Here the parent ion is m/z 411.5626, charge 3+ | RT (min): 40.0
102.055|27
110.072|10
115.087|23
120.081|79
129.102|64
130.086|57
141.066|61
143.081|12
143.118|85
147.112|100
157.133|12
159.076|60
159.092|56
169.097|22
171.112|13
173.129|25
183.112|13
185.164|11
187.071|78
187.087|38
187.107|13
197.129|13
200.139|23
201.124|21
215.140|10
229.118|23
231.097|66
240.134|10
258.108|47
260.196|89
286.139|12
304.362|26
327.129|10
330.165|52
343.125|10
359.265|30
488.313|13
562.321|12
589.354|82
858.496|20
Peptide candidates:
* ADAVSSLTEVLK (99%)
Mass error: -0.0 ppm | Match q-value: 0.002 | Protein: DUF1499 domain-containing protein (PCOR1329_LOCUS493, A0ABN9PBQ2) | Residues whose order the peaks leave open: A1-D2, V4-L7, T8-E9
Assigned peaks:
- 102.055: E immonium
- 129.102: y1-H2O
- 130.086: y1-NH3
- 143.118: AV-CO internal
- 147.112: y1
- 159.076: a2
- 169.097: VS-H2O internal
- 171.112: AV internal
- 173.129: SL-CO internal
- 183.112: SL-H2O internal
- 187.071: b2
- 187.107: VS internal
- 197.129: LT-H2O internal
- 201.124: SL internal
- 215.140: LT internal
- 229.118: EV internal
- 231.097: TE internal
- 258.108: b3
- 260.196: y2
- 286.139: DAV internal
- 330.165: TEV internal
- 359.265: y3
- 589.354: y5
- 858.496: y8-H2O

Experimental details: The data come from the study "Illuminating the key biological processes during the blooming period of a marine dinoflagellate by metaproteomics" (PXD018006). Species sampled: Prorocentrum donghaiense. Sample conditions: material: cells (field phytoplankton); setting: coastal sea, dinoflagellate bloom area; extract: tryptic peptides, high-pH reversed-phase fraction. Proteolytic enzyme: trypsin. The instrument in this experiment was Q Exactive HF; ions were fragmented by HCD.